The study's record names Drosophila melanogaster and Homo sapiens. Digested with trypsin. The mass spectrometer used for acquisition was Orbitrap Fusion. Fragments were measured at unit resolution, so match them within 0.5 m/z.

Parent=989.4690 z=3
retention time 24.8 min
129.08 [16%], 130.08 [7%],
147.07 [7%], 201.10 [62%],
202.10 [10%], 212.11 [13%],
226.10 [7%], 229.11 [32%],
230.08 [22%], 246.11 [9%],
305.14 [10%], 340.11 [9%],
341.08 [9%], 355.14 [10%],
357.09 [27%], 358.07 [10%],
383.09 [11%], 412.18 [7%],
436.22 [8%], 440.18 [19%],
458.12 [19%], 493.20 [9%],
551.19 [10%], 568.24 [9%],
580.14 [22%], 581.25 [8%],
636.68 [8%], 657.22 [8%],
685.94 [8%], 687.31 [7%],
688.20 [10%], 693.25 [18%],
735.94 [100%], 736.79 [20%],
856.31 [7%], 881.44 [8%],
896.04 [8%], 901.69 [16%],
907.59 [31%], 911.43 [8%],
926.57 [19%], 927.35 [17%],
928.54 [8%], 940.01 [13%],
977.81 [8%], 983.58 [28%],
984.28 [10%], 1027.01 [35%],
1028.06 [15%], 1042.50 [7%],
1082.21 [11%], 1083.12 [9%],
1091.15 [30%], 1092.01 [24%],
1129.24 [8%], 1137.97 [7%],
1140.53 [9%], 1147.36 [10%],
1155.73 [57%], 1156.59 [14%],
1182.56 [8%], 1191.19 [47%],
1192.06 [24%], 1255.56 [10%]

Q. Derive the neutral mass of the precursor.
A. M = (m/z − 1.00728) × 3 = 2965.385 Da.

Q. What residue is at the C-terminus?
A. Lysine, symbol K.

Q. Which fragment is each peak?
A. 129.08 -> y1-H2O+, 147.07 -> y1+, 201.10 -> a2+, 229.11 -> b2+, 305.14 -> y3+, 340.11 -> b3-NH3+, 357.09 -> b3+, 436.22 -> y4+, 440.18 -> b4-H2O+, 458.12 -> b4+, 493.20 -> y5+, 568.24 -> b5-H2O+, 580.14 -> y6+, 581.25 -> y6+ 13C, 636.68 -> b11++, 657.22 -> b6+, 687.31 -> y13++, 693.25 -> y7+, 735.94 -> y14++, 856.31 -> y8+, 926.57 -> y17++, 927.35 -> y9+, 928.54 -> y9+ 13C, 984.28 -> b9-NH3+, 1027.01 -> y19++, 1042.50 -> y10+, 1091.15 -> y20++, 1137.97 -> b20++, 1155.73 -> y21++, 1191.19 -> y22++, 1255.56 -> y23++

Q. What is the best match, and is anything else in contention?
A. DLQTQAEQSNRPQPPFSDAYISGMSAK
Confidence in the match: 0.99
Alternative assignments: none

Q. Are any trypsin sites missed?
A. None present.

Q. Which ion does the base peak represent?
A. The peak at m/z 735.94 is the ion y14++, which here means the last 14 residues (PPFSDAYISGMSAK), charge 2+.

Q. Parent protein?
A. Large proline-rich protein BAG6 (clone 2.45, B7Z0D3, Drosophila melanogaster), residues 1224 to 1250; the same sequence is also encoded elsewhere (other genes: 2).

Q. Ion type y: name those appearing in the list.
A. y1, y3, y4, y5, y6, y7, y8, y9, y10, y13, y14, y17, y19, y20, y21, y22 and y23.